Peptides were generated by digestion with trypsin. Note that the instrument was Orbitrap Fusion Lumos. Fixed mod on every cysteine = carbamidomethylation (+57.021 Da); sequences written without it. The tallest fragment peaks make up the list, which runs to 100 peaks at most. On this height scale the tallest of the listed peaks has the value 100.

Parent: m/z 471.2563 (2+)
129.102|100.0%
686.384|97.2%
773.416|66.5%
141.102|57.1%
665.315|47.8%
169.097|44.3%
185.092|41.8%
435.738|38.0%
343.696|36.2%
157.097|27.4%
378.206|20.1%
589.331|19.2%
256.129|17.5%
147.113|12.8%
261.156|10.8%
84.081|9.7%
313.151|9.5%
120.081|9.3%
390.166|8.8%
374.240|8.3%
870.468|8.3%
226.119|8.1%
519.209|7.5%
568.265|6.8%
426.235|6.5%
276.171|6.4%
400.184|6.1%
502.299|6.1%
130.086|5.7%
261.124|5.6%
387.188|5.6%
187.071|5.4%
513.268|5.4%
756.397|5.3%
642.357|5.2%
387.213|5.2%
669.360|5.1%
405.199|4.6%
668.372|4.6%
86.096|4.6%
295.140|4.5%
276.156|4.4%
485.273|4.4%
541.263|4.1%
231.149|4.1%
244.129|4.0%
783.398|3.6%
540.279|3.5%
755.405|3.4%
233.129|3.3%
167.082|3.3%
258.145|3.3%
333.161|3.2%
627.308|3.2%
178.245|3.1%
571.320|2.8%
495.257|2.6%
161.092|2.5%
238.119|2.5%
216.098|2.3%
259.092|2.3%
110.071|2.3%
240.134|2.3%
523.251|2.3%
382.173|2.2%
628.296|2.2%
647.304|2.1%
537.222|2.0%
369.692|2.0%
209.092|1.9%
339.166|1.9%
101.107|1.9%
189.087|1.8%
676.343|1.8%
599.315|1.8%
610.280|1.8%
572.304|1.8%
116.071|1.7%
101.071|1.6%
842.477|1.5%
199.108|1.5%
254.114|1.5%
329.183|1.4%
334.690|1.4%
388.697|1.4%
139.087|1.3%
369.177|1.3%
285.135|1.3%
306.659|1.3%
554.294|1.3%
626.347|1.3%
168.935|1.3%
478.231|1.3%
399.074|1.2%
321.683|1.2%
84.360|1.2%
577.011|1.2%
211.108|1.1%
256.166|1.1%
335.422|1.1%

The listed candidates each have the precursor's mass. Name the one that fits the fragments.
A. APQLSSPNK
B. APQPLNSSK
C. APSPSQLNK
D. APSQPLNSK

The answer is C. Number of matched b and y ions: 7 for A, 6 for B, 13 for C and 9 for D.

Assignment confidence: 99%
Peak assignments: [(147.113, "y(1)+ +K"), (261.156, "y(2)+ +N"), (374.240, "y(3)+ +L"), (502.299, "y(4)+ +Q"), (589.331, "y(5)+ +S"), (686.384, "y(6)+ +P"), (343.696, "y(6)++"), (773.416, "y(7)+ +S"), (387.213, "y(7)++"), (870.468, "y(8)+ +P"), (435.738, "y(8)++"), (169.097, "b(2)+ +AP"), (256.129, "b(3)+ +S"), (129.102, "y(1)-H2O+"), (130.086, "y(1)-NH3+"), (244.129, "y(2)-NH3+"), (485.273, "y(4)-NH3+"), (571.320, "y(5)-H2O+"), (572.304, "y(5)-NH3+"), (668.372, "y(6)-H2O+"), (669.360, "y(6)-NH3+"), (334.690, "y(6)-H2O++"), (755.405, "y(7)-H2O+"), (378.206, "y(7)-H2O++"), (238.119, "b(3)-H2O+"), (141.102, "a(2)+"), (157.097, "internal PS-CO"), (167.082, "internal PS-H2O"), (185.092, "internal PS"), (216.098, "internal SQ"), (295.140, "internal PSQ-H2O"), (313.151, "internal PSQ"), (329.183, "internal SQL"), (369.177, "internal PSPS"), (400.184, "internal SPSQ"), (426.235, "internal PSQL"), (540.279, "internal PSQLN"), (84.081, "imm K-NH3"), (86.096, "imm L/I"), (101.071, "imm Q"), (101.107, "imm K")]